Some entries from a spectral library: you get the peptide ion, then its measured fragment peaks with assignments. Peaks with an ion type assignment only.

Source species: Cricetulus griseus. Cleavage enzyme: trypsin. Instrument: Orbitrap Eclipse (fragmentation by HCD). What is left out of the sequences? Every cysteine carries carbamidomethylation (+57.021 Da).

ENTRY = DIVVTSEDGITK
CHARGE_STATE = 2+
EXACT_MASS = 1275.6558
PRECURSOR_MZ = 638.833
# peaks
147.1123/5 (y1)|171.1484/20 (int VV-CO)|199.1438/9 (int VV)|201.1229/100 (a2)|215.1380/12 (int IT)|
229.1176/83 (b2)|248.1607/10 (y2)|328.1859/49 (b3)|418.2644/12 (y4)|427.2553/5 (b4)|
533.2953/8 (y5)|662.3307/7 (y6)|749.3640/27 (y7)|850.4128/94 (y8)|931.4662/4 (y9-H2O)|
949.4799/67 (y9)|1048.5481/37 (y10)
//
Est. probability: 0.99

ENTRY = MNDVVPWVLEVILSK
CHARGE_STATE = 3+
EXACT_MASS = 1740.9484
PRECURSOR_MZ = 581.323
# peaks
159.0913/65 (W immonium)|185.1643/19 (int VL-CO)|213.1585/12 (int VL)|215.1387/17 (int LE-CO)|216.1347/9 (y2-H2O)|
229.1173/10 (int EV)|234.1450/31 (y2)|243.1334/22 (int LE)|246.0901/9 (b2)|256.1441/21 (int PW-CO)|
284.1389/51 (int PW)|329.1452/18 (int NDV)|342.2027/40 (int VLE)|347.2274/31 (y3)|361.1157/35 (b3)|
383.2084/21 (int VPW)|432.1908/21 (a4)|455.2869/19 (int LEVI)|460.1872/45 (b4)|460.3124/28 (y4)|
531.2584/16 (a5)|559.2521/37 (b5)|559.3791/50 (y5)|592.3591/21 (y10^2)|656.3035/18 (b6)|
670.4092/11 (y6-H2O)|688.4207/72 (y6)|801.5021/100 (y7)|825.3521/13 (b7-NH3)|842.3840/36 (b7)|
941.4496/12 (b8)|1086.6628/12 (y9)|1183.7025/12 (y10)
//
Est. probability: 0.99

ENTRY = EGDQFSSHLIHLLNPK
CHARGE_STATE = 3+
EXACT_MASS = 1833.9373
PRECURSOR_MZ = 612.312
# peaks
169.0605/22 (b2-H2O)|226.1544/17 (y2-H2O)|244.1647/64 (y2)|284.0871/38 (b3-H2O)|301.1137/45 (int GDQ)|
358.2070/21 (y3)|361.2204/26 (y6^2)|412.1452/33 (b4-H2O)|542.8338/24 (y9^2)|584.3759/35 (y5)|
586.3544/30 (y10^2)|606.3149/39 (parent-H2O^3)|629.8660/100 (y11^2)|703.3975/84 (y12^2)|721.4355/49 (y6)|
758.9134/40 (y13-NH3^2)|834.5230/29 (y7)|853.4507/16 (y15^2)
//
Est. probability: 0.90

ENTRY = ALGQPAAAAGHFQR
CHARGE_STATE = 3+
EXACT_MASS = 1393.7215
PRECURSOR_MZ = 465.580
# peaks
157.1330/100 (a2)|175.1183/37 (y1)|185.1294/49 (b2)|240.1333/29 (int PAA)|311.1718/20 (int PAAA)|
513.2657/76 (y10^2)|644.3154/23 (y5)|715.3586/37 (y6)|786.3978/27 (y7)|857.4365/32 (y8)|
928.4678/22 (y9)|1025.5201/27 (y10)
//
Est. probability: 0.99